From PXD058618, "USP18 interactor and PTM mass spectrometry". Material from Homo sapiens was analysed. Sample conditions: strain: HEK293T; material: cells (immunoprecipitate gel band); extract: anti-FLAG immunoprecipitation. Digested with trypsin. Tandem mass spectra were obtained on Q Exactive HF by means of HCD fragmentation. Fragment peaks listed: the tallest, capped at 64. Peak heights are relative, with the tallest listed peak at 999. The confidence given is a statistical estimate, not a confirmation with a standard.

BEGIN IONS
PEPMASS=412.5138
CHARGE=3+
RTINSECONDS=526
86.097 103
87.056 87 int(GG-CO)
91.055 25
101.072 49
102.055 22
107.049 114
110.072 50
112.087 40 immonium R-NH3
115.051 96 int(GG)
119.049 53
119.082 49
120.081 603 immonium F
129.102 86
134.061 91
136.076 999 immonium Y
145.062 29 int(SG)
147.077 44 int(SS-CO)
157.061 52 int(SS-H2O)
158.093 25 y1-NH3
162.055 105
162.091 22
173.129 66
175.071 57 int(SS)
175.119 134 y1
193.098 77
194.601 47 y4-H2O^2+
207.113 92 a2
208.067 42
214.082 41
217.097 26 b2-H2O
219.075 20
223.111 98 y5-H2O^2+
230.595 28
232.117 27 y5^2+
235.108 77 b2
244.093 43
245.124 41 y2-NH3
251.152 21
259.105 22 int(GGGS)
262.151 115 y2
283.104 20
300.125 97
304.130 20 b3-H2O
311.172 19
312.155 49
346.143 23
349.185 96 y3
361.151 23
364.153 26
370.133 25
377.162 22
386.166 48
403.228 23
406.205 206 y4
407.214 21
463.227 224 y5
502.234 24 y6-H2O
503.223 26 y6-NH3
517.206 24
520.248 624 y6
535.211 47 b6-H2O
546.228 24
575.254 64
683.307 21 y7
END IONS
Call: FSSSSGYGGGSSR - 99%
Monoisotopic mass: 1234.5214 Da; Precursor error: -1.5 ppm; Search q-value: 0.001; From protein: Keratin, type I cytoskeletal 9 (KRT9, P35527); Neutral mass: 1234.520 Da; Order taken from the database: F1-S2, S3-G6